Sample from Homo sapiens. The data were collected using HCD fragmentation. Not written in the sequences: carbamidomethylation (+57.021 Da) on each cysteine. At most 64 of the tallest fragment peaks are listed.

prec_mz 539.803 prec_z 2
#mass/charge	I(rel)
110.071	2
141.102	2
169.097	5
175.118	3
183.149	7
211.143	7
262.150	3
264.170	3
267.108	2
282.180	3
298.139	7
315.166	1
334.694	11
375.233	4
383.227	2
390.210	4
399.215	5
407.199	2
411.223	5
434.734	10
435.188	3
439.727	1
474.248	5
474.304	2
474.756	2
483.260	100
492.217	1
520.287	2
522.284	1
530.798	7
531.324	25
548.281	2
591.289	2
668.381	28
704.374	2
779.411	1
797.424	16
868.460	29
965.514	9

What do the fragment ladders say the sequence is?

Precursor m/z = 539.803, charge = 2+, neutral mass = 1077.591 Da.

From the C-terminus, the y series, with water plus one proton (19.018) as its origin:
y1 175.118: +156.100 = R
y2 262.150: +87.032 = S
y3 375.233: +113.083 = L/I
y4 474.304: +99.071 = V
y5 531.324: +57.020 = G
y6 668.381: +137.057 = H
y7 797.424: +129.043 = E
y8 868.460: +71.036 = A
y9 965.514: +97.054 = P
MH+ - last y ion: 113.08 = L/I

From a start of one proton (1.007), the b ions read from the N-terminal end:
b2 211.143: +210.136 = perhaps L/I + P (order unknown)
b3 282.180: +71.037 = A
b4 411.223: +129.043 = E
b5 548.281: +137.058 = H
b(n) 704.374: +156.093 = perhaps R, or G + V (order unknown)
Going from the last b ion to the whole peptide (MH+ minus water): 356.21 = an unread stretch

Answer: the peptide is LPAEHGVLSR, with calculated mass 1077.593 Da. Telling L from I takes more than these masses.

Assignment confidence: 0.99
Interpreted peaks:
y1: 175.12
y2: 262.15
y3: 375.23
y4: 474.30
y5: 531.32
y6: 668.38
y6++: 334.69
y7: 797.42
y7++: 399.22
y8: 868.46
y8++: 434.73
y9: 965.51
y9++: 483.26
b2: 211.14
b3: 282.18
b4: 411.22
b5: 548.28
b7: 704.37
y7-H2O: 779.41
y7-H2O++: 390.21
b3-H2O: 264.17
a2: 183.15
a4: 383.23
a5: 520.29
p-H2O++: 530.80
internal PA-CO: 141.10
internal PA: 169.10
internal EH: 267.11
internal PAE: 298.14
internal PAEHG: 492.22
internal PAEHGV: 591.29
immonium H: 110.07